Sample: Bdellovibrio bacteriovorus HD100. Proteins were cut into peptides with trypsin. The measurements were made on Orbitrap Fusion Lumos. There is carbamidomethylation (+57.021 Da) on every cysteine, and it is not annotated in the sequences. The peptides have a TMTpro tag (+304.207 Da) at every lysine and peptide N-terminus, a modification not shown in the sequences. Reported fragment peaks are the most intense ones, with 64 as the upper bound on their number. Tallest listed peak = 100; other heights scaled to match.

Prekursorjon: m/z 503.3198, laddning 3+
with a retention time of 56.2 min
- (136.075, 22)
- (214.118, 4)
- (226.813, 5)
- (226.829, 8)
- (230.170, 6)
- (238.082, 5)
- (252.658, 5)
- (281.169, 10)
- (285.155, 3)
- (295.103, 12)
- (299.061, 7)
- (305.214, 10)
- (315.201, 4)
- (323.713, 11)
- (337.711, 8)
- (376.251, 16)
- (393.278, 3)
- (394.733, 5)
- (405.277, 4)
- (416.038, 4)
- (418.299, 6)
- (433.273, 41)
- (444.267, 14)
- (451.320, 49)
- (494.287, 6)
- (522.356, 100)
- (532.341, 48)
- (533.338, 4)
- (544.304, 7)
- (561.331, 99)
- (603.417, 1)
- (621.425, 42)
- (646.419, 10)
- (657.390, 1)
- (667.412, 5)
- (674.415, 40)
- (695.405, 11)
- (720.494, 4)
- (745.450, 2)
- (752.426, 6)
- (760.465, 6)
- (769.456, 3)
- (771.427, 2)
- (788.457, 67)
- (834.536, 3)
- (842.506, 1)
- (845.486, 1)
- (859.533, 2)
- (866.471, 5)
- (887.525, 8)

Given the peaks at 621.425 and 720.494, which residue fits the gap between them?
Subtraction gives 99.069, which matches the residue mass of valine (V) (99.068).

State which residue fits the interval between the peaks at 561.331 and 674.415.
The gap equals 113.084 and corresponds to leucine or isoleucine (L/I), which has a residue mass of 113.084.

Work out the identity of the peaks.
y1 +K = 451.32; y2 +A = 522.36; y3 +V = 621.43; y4 +V = 720.49; y5 +N = 834.54; b1 +A = 376.25; b3 +QG = 561.33; b4 +I = 674.42; b5 +N = 788.46; b6 +V = 887.53; y3-H2O = 603.42; b3-NH3 = 544.30; b4-NH3 = 657.39; b5-NH3 = 771.43; a3 = 533.34; a4 = 646.42; a5 = 760.47; a6 = 859.53; internal NV = 214.12; internal GIN = 285.16; cleaved tag = 305.21

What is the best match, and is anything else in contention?
AQGINVVAK
Estimated confidence: 99%
Not ruled out: none

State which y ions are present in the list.
y1, y2, y3, y4 and y5.

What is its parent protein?
Component of the Tol biopolymer transport system (Bd2053, Q6MLF8), residues 649 to 657.

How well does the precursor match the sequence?
The calculated m/z equals 503.3199; accordingly, the error equals -0.2 ppm.